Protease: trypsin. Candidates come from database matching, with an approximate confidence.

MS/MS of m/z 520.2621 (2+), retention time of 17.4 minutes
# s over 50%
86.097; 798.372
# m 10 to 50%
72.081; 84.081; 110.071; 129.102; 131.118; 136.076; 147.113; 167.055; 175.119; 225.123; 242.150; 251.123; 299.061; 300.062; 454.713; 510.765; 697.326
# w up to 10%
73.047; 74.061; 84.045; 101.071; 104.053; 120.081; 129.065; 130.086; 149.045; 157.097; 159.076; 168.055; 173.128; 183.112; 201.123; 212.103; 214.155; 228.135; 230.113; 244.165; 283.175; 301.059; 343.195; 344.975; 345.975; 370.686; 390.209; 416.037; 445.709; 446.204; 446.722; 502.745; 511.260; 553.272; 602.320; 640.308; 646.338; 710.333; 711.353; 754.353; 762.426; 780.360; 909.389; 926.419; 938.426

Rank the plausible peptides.
IQTGSYTNR (0.99)

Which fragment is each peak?
y_1 175.119, y_3 390.209, y_4 553.272, y_5 640.308, y_6 697.326, y_7 798.372, b_2 242.150, b_3 343.195, y_7-H2O 780.360, y_8-H2O++ 454.713, b_2-NH3 225.123, a_2 214.155, precursor-H2O++ 511.260, internal-TG 159.076, internal-QT-H2O 212.103, internal-QT 230.113, imm. T 74.061, imm. Q-NH3 84.045, imm. L/I 86.097, imm. Q 101.071, imm. Y 136.076